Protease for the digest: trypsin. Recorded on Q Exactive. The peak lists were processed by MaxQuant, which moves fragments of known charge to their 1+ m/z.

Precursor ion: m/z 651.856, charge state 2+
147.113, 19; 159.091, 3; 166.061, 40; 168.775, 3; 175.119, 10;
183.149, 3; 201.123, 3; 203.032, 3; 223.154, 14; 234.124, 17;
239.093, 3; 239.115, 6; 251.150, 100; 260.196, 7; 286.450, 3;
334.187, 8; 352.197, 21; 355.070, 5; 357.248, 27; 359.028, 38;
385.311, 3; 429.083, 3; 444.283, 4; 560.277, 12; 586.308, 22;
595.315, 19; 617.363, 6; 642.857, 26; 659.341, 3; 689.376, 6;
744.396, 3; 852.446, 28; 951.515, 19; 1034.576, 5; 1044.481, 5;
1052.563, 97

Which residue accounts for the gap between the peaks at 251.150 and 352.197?
The peaks are 101.047 apart, matching threonine (T) with residue mass 101.048.

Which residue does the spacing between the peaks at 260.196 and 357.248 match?
Delta = 97.052; match: proline (P) (residue mass 97.053).

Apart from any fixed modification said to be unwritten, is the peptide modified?
No, none to report.

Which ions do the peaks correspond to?
147.113 y1; 201.123 int TV; 223.154 a2; 239.115 int HT; 251.150 b2; 260.196 y2; 334.187 b3-H2O; 352.197 b3; 357.248 y3; 444.283 y4; 586.308 y11-H2O^2+; 595.315 y11^2+; 642.857 p-H2O^2+; 689.376 y7; 852.446 y8; 951.515 y9; 1052.563 y10

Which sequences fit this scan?
1. IHTVYSTGSPLK, 0.99

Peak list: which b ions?
b2 and b3.

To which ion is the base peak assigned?
The peak at m/z 251.150 comes from b2, that is, the first 2 residues (IH), charge 1+.

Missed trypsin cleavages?
Missed cleavages: none.

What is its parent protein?
Acetoacetyl-CoA synthetase (sur-5, Q21166), residues 433 to 444.